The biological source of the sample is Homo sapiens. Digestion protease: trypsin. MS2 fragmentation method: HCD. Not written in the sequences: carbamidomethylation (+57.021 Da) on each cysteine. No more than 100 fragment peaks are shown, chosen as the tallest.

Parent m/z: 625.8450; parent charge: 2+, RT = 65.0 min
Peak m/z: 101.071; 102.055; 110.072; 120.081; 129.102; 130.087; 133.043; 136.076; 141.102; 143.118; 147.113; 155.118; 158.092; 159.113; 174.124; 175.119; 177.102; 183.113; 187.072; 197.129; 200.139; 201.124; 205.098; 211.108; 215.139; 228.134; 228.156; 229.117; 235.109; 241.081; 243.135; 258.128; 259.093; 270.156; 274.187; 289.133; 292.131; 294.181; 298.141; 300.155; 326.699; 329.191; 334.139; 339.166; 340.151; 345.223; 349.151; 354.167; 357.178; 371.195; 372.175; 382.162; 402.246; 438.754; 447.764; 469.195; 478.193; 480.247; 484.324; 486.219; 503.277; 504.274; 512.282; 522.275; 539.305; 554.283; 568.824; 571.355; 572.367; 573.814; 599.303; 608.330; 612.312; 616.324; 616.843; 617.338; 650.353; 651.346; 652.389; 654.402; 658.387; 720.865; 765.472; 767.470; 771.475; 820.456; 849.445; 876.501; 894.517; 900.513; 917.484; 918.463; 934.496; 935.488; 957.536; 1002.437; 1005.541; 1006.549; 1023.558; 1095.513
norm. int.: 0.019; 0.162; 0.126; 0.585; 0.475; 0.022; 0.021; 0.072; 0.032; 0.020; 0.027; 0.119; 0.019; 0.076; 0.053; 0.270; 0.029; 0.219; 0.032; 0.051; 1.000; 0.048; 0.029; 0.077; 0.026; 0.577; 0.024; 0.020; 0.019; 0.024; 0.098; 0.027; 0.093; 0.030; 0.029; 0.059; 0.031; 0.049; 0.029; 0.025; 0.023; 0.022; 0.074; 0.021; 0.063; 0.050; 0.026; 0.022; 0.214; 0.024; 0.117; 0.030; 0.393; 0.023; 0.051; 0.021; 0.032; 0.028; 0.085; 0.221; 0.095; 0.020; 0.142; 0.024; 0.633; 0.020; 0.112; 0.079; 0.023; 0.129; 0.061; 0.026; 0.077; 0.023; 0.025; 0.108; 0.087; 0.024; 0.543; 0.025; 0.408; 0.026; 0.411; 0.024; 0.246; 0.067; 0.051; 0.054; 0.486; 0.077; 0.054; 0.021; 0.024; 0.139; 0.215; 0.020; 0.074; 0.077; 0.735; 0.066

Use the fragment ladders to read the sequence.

The precursor sits at m/z 625.8450 with charge 2+, so the neutral mass is 1249.675 Da.

For the y series, read from the C-terminus and start from water plus a proton (19.018):
y1 175.119: +156.101 = R
y2 274.187: +99.068 = V
y3 345.223: +71.036 = A
y4 402.246: +57.023 = G
y5 539.305: +137.059 = H
y6 652.389: +113.084 = L/I
y7 765.472: +113.083 = L/I
y8 894.517: +129.045 = E
y9 1023.558: +129.041 = a gap consistent with E
Intact peptide (MH+) less the final y ion: 227.12 = possibly A + R, or L/I + N, or Q + V

b ladder, starting at 1.007 for a proton, read from the N-terminus:
b2 228.134: +227.127 = possibly A + R, or L/I + N, or Q + V
b3 357.178: +129.044 = a gap consistent with E
b4 486.219: +129.041 = E
b5 599.303: +113.084 = L/I
b7 849.445: +250.142 = possibly H + L/I

What the steps support is [gap 227.127][gap 129.044]ELLHGAVR; they leave the rest open. L stands for leucine or isoleucine, which have the same mass.

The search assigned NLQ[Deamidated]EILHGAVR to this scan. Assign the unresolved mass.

227.127 = NL (calculated 227.127)
129.044 = Q[Deamidated] (calculated 129.043)
Calculated mass 1249.678 Da; observed 1249.675 Da.

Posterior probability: 99%
Peak identities:
a2 200.14
y9 1023.56
y5 539.31
b2 228.13
y6 652.39
y8 894.52
y7 765.47
y4 402.25
y1 175.12
b4 486.22
b3 357.18
immonium E 102.06
y9 2+ 512.28
immonium H 110.07
LQ[Deamidated]E internal 372.18
y10 2+ 568.82
parent-NH3 2+ 617.34
LQ[Deamidated] internal 243.14
y9-H2O 2+ 503.28
Q[Deamidated]E internal 259.09
b2-NH3 211.11
y9-H2O isotope 1006.55
y9-H2O 1005.54
b3-NH3 340.15
b5 599.30
y8-H2O 876.50
b7 849.45
y8 2+ 447.76
y3 345.22
y5 2+ 270.16
y2 274.19
b9-H2O 2+ 480.25
LQ[Deamidated]-CO internal 215.14
parent-H2O 2+ 616.84
Q[Deamidated]E-H2O internal 241.08
y5-NH3 522.28
y8-H2O 2+ 438.75
y6 2+ 326.70
LQ[Deamidated]E-H2O internal 354.17
b4-NH3 469.20
b3-H2O 339.17
y1-NH3 158.09